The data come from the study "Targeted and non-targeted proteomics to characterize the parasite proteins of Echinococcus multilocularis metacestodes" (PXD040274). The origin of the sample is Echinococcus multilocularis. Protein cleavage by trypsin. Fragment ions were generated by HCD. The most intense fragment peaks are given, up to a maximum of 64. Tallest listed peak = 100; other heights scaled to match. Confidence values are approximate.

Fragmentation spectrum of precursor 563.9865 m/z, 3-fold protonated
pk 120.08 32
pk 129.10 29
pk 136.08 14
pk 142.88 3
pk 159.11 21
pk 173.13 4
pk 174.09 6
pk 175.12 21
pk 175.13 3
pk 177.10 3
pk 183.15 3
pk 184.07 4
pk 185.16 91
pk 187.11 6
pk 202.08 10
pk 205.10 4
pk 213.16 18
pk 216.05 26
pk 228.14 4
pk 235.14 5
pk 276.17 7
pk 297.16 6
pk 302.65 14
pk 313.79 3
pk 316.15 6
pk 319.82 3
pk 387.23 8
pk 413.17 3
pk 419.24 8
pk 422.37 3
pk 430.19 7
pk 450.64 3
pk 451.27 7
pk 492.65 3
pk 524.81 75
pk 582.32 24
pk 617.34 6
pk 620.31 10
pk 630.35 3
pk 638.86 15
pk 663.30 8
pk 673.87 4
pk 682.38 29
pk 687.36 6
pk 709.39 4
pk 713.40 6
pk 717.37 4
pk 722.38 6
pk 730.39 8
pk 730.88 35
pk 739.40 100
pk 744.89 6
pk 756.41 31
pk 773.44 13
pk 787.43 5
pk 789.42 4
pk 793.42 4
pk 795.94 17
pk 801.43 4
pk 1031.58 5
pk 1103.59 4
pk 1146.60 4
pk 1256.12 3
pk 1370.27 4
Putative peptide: VINSLDFKPTRPFR
ID confidence: secure, 99%
Other contenders: none in contention
Molecular formula: C78H124N22O20
Precursor mass error: +0.9 ppm
Cleavages seen: 10 of 13
Protein match: Actin interacting protein 1 (EmuJ_000994400, A0A068YBR6)
Residues: 147-160
Precursor neutral mass: 1688.938 Da
Residues the ladder does not order: P9-R11, P12-F13
Assigned peaks: imm(F) = 120.08; NS-CO internal = 174.09; y1+ = 175.12; NS-H2O internal = 184.07; a2+ = 185.16; NS internal = 202.08; b2+ = 213.16; IN internal = 228.14; FK internal = 276.17; SLD internal = 316.15; y6++ = 387.23; y3+ = 419.24; NSLD internal = 430.19; y7++ = 451.27; y8++ = 524.81; y9++ = 582.32; y10-NH3++ = 630.35; y10++ = 638.86; y11++ = 682.38; y12-H2O++ = 730.39; y12-NH3++ = 730.88; y12++ = 739.40; y6-NH3+ = 756.41; y6+ = 773.44; y13-NH3++ = 787.43; b7+ = 789.42; y13++ = 795.94; y8-NH3+ = 1031.58; y9-NH3+ = 1146.60